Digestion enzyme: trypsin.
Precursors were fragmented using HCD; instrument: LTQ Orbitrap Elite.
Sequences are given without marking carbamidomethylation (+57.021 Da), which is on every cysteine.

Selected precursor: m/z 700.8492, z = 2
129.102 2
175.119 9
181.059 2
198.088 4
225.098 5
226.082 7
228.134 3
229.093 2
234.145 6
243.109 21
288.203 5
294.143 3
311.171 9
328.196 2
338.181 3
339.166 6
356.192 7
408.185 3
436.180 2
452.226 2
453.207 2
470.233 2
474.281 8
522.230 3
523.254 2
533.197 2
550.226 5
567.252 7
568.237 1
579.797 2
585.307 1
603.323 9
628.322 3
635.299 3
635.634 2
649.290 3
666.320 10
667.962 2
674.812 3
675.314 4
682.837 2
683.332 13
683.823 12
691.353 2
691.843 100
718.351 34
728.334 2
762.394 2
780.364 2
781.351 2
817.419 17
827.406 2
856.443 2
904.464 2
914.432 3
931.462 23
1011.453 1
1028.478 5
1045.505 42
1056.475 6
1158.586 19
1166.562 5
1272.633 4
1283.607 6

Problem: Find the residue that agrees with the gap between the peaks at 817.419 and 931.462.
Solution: Peak-to-peak difference 114.043; matches asparagine (N), residue mass 114.043.

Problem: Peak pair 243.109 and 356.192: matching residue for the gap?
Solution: The gap equals 113.083 and corresponds to leucine or isoleucine (L/I), which has a residue mass of 113.084.

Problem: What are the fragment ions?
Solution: y1 (175.12), y2 (288.20), y3 (474.28), y4 (603.32), y5 (718.35), y6 (817.42), y7 (931.46), y8 (1045.51), y8^2 (523.25), y9 (1158.59), y9^2 (579.80), y10 (1272.63), b2 (243.11), b3 (356.19), b4 (470.23), y7-NH3 (914.43), y8-NH3 (1028.48), b2-H2O (225.10), b2-NH3 (226.08), b3-H2O (338.18), b3-NH3 (339.17), b4-H2O (452.23), b4-NH3 (453.21), b5-NH3 (567.25), b6-NH3 (666.32), b7-H2O (780.36), b7-NH3 (781.35), a3 (328.20), prec-H2O^2 (691.84), internal-NI (228.13), internal-NN (229.09)

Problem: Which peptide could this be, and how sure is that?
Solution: QNINNVDEWLR (very high, 99%)

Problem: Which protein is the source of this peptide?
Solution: Pre-mRNA-splicing factor cwf3 (cwf3, Q9P7R9), residues 347 to 357.